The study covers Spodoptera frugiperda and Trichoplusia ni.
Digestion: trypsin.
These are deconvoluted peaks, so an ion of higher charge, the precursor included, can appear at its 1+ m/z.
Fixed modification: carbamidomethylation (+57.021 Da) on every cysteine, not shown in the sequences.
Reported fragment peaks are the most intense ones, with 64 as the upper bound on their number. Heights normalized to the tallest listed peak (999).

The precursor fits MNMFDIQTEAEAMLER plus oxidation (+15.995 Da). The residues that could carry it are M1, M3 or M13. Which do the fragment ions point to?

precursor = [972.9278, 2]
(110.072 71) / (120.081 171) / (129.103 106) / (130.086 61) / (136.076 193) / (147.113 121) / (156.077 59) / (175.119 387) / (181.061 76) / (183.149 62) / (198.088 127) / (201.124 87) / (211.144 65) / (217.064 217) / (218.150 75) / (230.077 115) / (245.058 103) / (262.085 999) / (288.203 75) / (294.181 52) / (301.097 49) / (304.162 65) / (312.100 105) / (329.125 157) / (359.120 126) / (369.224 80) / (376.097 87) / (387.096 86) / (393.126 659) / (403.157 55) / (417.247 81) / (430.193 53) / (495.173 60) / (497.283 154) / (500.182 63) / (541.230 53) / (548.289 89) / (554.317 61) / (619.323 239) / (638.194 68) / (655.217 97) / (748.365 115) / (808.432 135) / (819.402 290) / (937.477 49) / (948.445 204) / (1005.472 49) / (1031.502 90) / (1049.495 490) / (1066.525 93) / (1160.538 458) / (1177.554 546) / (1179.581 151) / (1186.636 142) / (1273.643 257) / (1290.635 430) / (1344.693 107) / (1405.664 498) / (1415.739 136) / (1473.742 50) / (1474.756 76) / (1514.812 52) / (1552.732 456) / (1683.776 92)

M[+15.9949]NMFDIQTEAEAMLER, modified at M1. Putting the modification on M1 matches b2 at 262.085 and y14 at 1683.776; putting it on M3 does not. M1 fits b2 at 262.085, b3 at 393.126 and y10 at 1177.554; the alternative, M13, fails to.

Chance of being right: 99%
Labelled peaks:
- 175.119: y1
- 304.162: y2
- 417.247: y3
- 548.289: y4
- 619.323: y5
- 748.365: y6
- 819.402: y7
- 948.445: y8
- 1049.495: y9
- 1177.554: y10
- 1290.635: y11
- 1405.664: y12
- 1552.732: y13
- 1683.776: y14
- 262.085: b2
- 393.126: b3
- 655.217: b5
- 198.088: b2-CH4SO
- 245.058: b2-NH3
- 376.097: b3-NH3
- 638.194: b5-NH3
- 430.193: int. QTEA
- 120.081: imm. F